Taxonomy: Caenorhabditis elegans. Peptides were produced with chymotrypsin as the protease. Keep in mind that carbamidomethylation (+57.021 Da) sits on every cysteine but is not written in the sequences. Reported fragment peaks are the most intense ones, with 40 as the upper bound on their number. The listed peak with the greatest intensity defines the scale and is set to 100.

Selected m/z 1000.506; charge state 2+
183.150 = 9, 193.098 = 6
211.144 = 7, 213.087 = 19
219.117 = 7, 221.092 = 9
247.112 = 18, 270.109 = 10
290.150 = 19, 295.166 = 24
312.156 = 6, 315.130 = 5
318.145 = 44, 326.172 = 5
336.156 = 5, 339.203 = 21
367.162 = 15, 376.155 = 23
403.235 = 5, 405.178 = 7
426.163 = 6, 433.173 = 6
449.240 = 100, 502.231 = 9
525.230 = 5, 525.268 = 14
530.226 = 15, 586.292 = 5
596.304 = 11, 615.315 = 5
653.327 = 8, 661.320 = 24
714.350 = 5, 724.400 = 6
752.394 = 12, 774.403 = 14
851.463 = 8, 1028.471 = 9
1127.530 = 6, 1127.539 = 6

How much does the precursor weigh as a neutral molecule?
Evaluating 2 × (m/z − 1.00728) gives 1998.997 Da.

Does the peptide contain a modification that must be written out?
Yes, the following: oxidation on M1.

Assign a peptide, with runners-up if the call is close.
M[Oxidation]VEPIQGEAGVVLPDPGYL
Posterior probability: 99%

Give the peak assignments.
295.166 -> y2 | 449.240 -> y4 | 661.320 -> y6 | 774.403 -> y7 | 247.112 -> b2 | 376.155 -> b3 | 586.292 -> b5 | 714.350 -> b6 | 1028.471 -> b10 | 1127.539 -> b11 | 312.156 -> b3-CH4SO | 219.117 -> a2 | 183.150 -> internal PI-CO | 193.098 -> internal GY-CO | 211.144 -> internal PI | 213.087 -> internal PD | 221.092 -> internal GY | 270.109 -> internal DPG | 315.130 -> internal QGE | 318.145 -> internal PGY | 326.172 -> internal VEP | 339.203 -> internal PIQ | 367.162 -> internal PDPG | 433.173 -> internal DPGY | 525.268 -> internal PIQGE | 530.226 -> internal PDPGY | 596.304 -> internal PIQGEA

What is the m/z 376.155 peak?
For m/z 376.155, the assignment is b3: the first 3 residues (MVE), charge 1+.

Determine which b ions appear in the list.
b2, b3, b5, b6, b10 and b11.